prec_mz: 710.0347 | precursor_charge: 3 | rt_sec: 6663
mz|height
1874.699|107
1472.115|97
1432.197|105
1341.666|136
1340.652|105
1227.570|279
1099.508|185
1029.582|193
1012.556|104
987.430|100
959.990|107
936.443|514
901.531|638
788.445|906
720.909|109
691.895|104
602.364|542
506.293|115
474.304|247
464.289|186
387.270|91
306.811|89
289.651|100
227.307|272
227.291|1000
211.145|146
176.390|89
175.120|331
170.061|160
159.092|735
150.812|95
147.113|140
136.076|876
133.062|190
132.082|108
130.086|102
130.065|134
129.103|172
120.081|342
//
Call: LPPGVNGEDGYQLWQSLVR
Certainty: 98%
Also possible: nothing close
Mods: none
Share of listed intensity explained: 63%
Backbone bonds with an ion: 10 of 18
Observed mass: 2127.082 Da
Residues the ladder does not order: L1-P2, P3-V5, N6-G10, L17-V18
Identified fragments: 136.076 (imm(Y)), 159.092 (imm(W)), 175.120 (y1), 211.145 (b2), 387.270 (y3), 464.289 (b5), 474.304 (y4), 506.293 (y8-H2O^2), 602.364 (y5), 788.445 (y6), 901.531 (y7), 936.443 (b10), 1012.556 (y8-NH3), 1029.582 (y8), 1099.508 (b11), 1227.570 (b12), 1340.652 (b13), 1341.666 (b13+i)

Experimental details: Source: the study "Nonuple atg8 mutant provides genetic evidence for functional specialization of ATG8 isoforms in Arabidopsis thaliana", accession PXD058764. Organism: Arabidopsis thaliana. Experimental condition: strain: Col-0; material: seedlings, 7-day-old; extract: streptavidin pull-down of biotinylated proteins, on-bead trypsin digest. The proteins had been digested by trypsin. Mass spectrometer: Orbitrap Exploris 480. Fragmentation method: HCD.